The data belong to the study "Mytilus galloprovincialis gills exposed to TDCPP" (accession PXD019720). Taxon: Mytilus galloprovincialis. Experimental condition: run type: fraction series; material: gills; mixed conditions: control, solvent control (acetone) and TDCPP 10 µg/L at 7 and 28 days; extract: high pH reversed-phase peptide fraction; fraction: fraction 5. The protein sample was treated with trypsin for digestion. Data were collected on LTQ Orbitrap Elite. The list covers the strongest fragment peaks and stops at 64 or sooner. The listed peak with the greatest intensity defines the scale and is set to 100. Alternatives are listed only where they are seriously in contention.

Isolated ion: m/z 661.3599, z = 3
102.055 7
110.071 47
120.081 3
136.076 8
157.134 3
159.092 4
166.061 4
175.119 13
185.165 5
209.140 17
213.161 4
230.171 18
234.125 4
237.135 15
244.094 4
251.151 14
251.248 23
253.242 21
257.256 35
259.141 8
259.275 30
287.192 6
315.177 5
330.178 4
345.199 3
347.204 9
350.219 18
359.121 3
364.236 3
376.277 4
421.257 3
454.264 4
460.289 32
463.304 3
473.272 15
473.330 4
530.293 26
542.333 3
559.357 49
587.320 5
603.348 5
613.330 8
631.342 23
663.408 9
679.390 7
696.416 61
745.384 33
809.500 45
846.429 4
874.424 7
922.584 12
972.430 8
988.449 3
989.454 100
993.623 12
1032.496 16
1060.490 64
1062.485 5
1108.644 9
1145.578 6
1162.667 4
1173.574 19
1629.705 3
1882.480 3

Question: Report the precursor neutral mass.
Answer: A neutral mass of 1981.058 Da follows from (m/z − 1.00728) × 3.

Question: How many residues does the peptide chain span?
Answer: It has 16 residues.

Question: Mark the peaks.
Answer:
m/z 102.06: E immonium
m/z 110.07: H immonium
m/z 159.09: W immonium
m/z 175.12: y1+
m/z 185.17: internal-VI-CO
m/z 209.14: internal-HV-CO
m/z 213.16: internal-VI
m/z 230.17: whole tag
m/z 237.14: internal-HV
m/z 244.09: internal-NE
m/z 251.15: internal-IH
m/z 259.14: y2-NH3+
m/z 287.19: b1+
m/z 330.18: y3-NH3+
m/z 347.20: y3+
m/z 350.22: internal-IHV
m/z 359.12: internal-NED
m/z 364.24: internal-IIH
m/z 421.26: internal-HVIA
m/z 460.29: y4+
m/z 463.30: internal-IIHV
m/z 473.27: b2+
m/z 530.29: b3+
m/z 542.33: y5-NH3+
m/z 559.36: y5+
m/z 603.35: a4+
m/z 613.33: b4-H2O+
m/z 631.34: b4+
m/z 679.39: y6-NH3+
m/z 696.42: y6+
m/z 745.38: b5+
m/z 809.50: y7+
m/z 846.43: a6+
m/z 874.42: b6+
m/z 922.58: y8+
m/z 972.43: b7-NH3+
m/z 989.45: b7+
m/z 993.62: y9+
m/z 1032.50: a8+
m/z 1060.49: b8+
m/z 1108.64: y10+
m/z 1145.58: a9+
m/z 1173.57: b9+

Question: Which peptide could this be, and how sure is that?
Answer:
1. (+229.16)-GWGTNEDAIIHVIATR, probability 99%

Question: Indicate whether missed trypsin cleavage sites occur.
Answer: Zero.